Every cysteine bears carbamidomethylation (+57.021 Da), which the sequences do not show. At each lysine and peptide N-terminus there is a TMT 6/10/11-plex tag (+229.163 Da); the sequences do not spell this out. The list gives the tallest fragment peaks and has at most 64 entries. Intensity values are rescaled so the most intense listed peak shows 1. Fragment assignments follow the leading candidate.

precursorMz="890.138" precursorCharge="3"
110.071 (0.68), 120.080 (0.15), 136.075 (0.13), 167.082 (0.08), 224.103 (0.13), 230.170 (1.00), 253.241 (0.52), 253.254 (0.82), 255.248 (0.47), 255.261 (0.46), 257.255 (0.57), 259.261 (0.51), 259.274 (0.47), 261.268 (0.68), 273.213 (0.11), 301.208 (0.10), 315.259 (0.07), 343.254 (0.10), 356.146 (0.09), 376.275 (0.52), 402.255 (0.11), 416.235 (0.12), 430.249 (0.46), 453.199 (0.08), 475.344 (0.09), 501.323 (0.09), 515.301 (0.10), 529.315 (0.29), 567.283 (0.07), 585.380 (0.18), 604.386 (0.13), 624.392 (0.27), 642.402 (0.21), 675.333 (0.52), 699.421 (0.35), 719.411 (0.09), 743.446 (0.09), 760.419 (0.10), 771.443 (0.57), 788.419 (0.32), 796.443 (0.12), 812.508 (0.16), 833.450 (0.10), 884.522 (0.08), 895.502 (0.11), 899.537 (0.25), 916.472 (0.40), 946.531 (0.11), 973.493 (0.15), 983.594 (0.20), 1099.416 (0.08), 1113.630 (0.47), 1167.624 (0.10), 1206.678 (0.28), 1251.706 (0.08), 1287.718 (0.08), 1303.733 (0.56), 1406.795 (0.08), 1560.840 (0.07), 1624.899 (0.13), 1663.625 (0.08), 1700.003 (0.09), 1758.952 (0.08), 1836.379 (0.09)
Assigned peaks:
| m/z | ion |
|---|---|
| 376.275 | y1 |
| 475.344 | y2 |
| 604.386 | y3 |
| 719.411 | y4 |
| 833.450 | y5 |
| 946.531 | y6 |
| 416.235 | b2 |
| 515.301 | b3 |
| 675.333 | b4 |
| 788.419 | b5 |
| 916.472 | b6 |
| 973.493 | b7 |
| 760.419 | a5 |
| 120.080 | immonium F |
| 136.075 | immonium Y |
| 230.170 | tag ion |
Ranked matches:
* GEVCLQGPSVFVGYLNDEVK - 99%
PTMs: only the fixed ones | Elemental formula: C114[13C]8H192N26[15N]2O36S | Calculated mass: 2667.3984 Da | Intensity explained: 25% | Cleavages seen: 12 of 19 | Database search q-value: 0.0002 | Protein: Long-chain-fatty-acid--CoA ligase (MGAL_10B018154, A0A8B6BMF4) | Protein positions: 491-510 | Residues whose order the peaks leave open: G1-E2, P8-Y14
Likely co-fragmented peptide: AEVLEIVGDTFK/2 at m/z 890.02, with b2 430.249, b3 529.315, y3 624.392, b4 642.402, b5 771.443, y5 796.443, b6 884.522, y6 895.502, b7 983.594

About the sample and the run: Species sampled: Mytilus galloprovincialis. The sample: material: oocytes; multiplexed conditions: seawater control, DMSO 1.5 M, ethylene glycol 1.5 M, each cryoprotectant with flash freezing or monitored slow freezing; fraction: 5. The proteins underwent trypsin digestion. Data acquired on LTQ Orbitrap Elite.